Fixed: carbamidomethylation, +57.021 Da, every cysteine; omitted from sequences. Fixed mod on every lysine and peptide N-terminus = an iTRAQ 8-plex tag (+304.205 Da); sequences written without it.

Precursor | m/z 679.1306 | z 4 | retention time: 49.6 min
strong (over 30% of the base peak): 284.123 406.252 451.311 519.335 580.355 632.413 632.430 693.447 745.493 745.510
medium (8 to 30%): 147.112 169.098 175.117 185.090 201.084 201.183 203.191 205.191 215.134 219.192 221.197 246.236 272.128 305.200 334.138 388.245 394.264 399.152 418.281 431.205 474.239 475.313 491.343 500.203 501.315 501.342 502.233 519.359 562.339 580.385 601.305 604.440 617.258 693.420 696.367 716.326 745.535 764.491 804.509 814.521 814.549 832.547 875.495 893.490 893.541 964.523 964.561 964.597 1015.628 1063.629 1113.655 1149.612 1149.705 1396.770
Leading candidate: TILLSTTDPADFAVAEALEK (99%)
Modified residues: only the fixed ones; Calculated monoisotopic mass: 2712.5047 Da; Share of listed intensity explained: 49%; Bond coverage: 13 of 19; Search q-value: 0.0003; Protein match: Afadin, adherens junction formation factor (AFDN, A0ABI7ZT48); Protein's organism: Felis catus; Neutral mass: 2712.493 Da; Stretches of unproven order: T6-A10, D11-A13
Explained peaks: 519.34 b2, 284.12 int(DPA), 451.31 y1, 632.43 b3, 745.51 b4, 406.25 b1, 693.45 y3, 580.36 y2, 1396.77 y10, 491.34 a2, 814.52 b5-H2O, 764.49 y4, 832.55 b5, 501.34 b2-H2O, 1063.63 y7, 893.54 y5, 169.10 int(PA), 399.15 int(DPAD), 604.44 a3, 334.14 int(ADF), 502.23 int(PADFA), 964.56 y6

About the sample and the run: The material is from Felis catus. The sample: time: 7 days post-infection. Digestion: trypsin. For these measurements the instrument was TripleTOF 5600.